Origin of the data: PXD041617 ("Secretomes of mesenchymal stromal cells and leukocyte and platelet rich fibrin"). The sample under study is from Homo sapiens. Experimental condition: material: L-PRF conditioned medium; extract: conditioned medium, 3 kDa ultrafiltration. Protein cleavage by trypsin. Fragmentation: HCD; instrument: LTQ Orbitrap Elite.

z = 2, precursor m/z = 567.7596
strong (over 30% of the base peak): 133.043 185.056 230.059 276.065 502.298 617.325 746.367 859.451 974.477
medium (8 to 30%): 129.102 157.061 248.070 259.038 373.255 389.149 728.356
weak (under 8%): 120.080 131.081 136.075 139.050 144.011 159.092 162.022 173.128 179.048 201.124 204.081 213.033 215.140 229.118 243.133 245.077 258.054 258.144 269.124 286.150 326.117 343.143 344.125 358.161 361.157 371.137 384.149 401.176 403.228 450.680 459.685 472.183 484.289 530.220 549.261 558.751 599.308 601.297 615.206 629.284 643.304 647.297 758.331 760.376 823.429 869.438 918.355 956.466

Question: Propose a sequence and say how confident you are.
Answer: C(cam)DLEDERVV (99%)

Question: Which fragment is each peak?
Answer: 373.255 y3 | 502.298 y4 | 617.325 y5 | 746.367 y6 | 859.451 y7 | 974.477 y8 | 276.065 b2 | 389.149 b3 | 918.355 b7 | 459.685 b7^2+ | 484.289 y4-H2O | 599.308 y5-H2O | 728.356 y6-H2O | 956.466 y8-H2O | 258.054 b2-H2O | 371.137 b3-H2O | 615.206 b5-H2O | 450.680 b7-H2O^2+ | 133.043 a1 | 248.070 a2 | 361.157 a3 | 558.751 precursor-H2O^2+ | 201.124 int DL-CO | 215.140 int LE-CO | 229.118 int DL | 243.133 int LE | 245.077 int ED | 286.150 int ER | 358.161 int DLE | 401.176 int DER | 530.220 int EDER